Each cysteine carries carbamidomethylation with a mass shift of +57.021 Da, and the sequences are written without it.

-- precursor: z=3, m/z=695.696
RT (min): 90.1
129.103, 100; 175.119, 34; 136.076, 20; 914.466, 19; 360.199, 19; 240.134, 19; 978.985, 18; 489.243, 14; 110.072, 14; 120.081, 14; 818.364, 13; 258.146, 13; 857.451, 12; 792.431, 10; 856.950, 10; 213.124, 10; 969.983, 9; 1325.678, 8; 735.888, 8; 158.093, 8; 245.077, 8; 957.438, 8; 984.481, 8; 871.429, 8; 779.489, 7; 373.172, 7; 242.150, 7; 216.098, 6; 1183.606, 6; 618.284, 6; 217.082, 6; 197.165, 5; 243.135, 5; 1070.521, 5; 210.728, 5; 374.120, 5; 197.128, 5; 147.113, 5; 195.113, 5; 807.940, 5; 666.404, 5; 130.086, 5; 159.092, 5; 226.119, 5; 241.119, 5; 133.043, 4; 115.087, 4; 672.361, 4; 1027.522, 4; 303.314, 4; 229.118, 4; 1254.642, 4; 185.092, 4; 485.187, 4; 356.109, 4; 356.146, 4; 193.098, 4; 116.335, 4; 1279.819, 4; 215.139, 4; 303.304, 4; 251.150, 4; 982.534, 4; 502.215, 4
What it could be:
1. KEDELQAALLRAEEEGGAR | 99%
Bonds covered: 10 of 18; Taxon: Mus musculus; Observed mass: 2084.066 Da; Residues the ladder does not order: Q6-R11, A12-E13, G16-A18
Labelled peaks:
y1	175.119
y4	360.199
y5	489.243
y6	618.284
y8	818.364
y14(2+)	735.888
y15(2+)	792.431
y16(2+)	856.950
y17(2+)	914.466
y18(2+)	978.985
b2	258.146
b3	373.172
b4	502.215
y1-NH3	158.093
y9-NH3	957.438
y10-NH3	1070.521
y11-NH3	1183.606
y12-NH3	1254.642
y13-NH3	1325.678
y18-H2O(2+)	969.983
b2-H2O	240.134
b2-NH3	241.119
b3-NH3	356.146
b4-NH3	485.187
int EL-CO	215.139
int ED-CO	217.082
int LQ	242.150
int EL	243.135
int ED	245.077
int EDE-H2O	356.109
int EDE	374.120
y16(2+) 13C	857.451

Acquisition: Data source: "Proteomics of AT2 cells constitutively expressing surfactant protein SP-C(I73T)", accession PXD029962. Source species: Mus musculus. Conditions of this sample: strain: C57BL/6J; material: isolated lung alveolar type 2 cells; genotype: Sftpc I73T knock-in with Emc3 deletion in AT2 cells (I73T/CreERT;Emc3 flox/flox). Protease used: trypsin. The fragmentation method was HCD, and the measurements were made on Q Exactive HF.